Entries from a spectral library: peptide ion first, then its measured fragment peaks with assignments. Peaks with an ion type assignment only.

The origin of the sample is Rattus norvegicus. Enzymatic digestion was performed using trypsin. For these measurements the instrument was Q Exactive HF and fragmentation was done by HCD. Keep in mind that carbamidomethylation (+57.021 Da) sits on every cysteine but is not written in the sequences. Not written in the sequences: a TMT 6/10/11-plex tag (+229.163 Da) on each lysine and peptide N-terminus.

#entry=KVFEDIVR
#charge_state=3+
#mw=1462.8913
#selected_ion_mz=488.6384
m/z (Th)	norm. int.	label
120.08	60	imm. F
158.09	63	y1-NH3
175.12	499	y1
230.17	389	intact tag
294.22	82	b1++
343.75	77	b2++
387.27	344	y3
481.81	70	b4++
502.30	60	y4
539.32	999	b5++
595.86	262	b6++
645.39	106	b7++
778.41	63	y6
877.48	68	y7
Estimated probability: 99%

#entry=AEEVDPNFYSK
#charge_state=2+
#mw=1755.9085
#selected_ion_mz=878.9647
m/z (Th)	norm. int.	label
230.17	311	intact tag
273.21	55	a1
301.21	124	b1
376.28	146	y1
430.25	132	b2
463.31	154	y2
531.30	47	a3
559.29	211	b3
626.37	95	y3
630.37	42	a4
658.36	146	b4
773.39	999	b5
869.96	55	precursor-H2O++
984.54	839	y6
1099.56	98	y7
1131.55	47	b8
1198.63	48	y8
Estimated probability: 99%

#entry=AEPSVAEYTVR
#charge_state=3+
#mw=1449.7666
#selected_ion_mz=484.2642
m/z (Th)	norm. int.	label
136.08	343	imm. Y
175.12	772	y1
230.17	517	intact tag
375.24	290	y3
430.25	773	b2
538.30	845	y4
596.33	946	b4-H2O
614.34	979	b4
667.34	708	y5
685.41	226	a5
713.41	316	b5
738.38	999	y6
Estimated probability: 99%

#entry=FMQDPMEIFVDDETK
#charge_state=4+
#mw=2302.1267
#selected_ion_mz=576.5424
m/z (Th)	norm. int.	label
102.06	218	imm. E
104.05	114	imm. M
120.08	977	imm. F
230.17	247	intact tag
243.13	94	int EI
358.14	246	int PME
376.28	999	y1
477.32	688	y2
508.28	289	b2
588.36	141	y3-H2O
606.37	119	y3
636.34	152	b3
751.37	907	b4
818.40	178	y5-H2O
836.42	176	y5
1108.50	239	b7
Estimated probability: 99%

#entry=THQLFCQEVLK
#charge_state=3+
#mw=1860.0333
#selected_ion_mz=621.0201
m/z (Th)	norm. int.	label
101.07	237	imm. Q
110.07	206	imm. H
120.08	225	imm. F
133.04	190	imm. C(cam)
230.17	328	intact tag
289.10	118	int CQ
298.67	742	b3++
355.21	546	b4++
376.28	861	y1
414.75	135	y5-NH3++
418.14	101	int CQE
428.75	210	b5++
468.28	374	b2
489.36	999	y2
494.77	91	y6-NH3++
508.77	97	b6++
572.79	130	b7++
588.43	595	y3
596.33	428	b3
637.31	141	b8++
709.42	390	b4
717.47	420	y4
828.50	222	y5-NH3
845.53	210	y5
856.49	280	b5
1005.56	143	y6
Estimated probability: 99%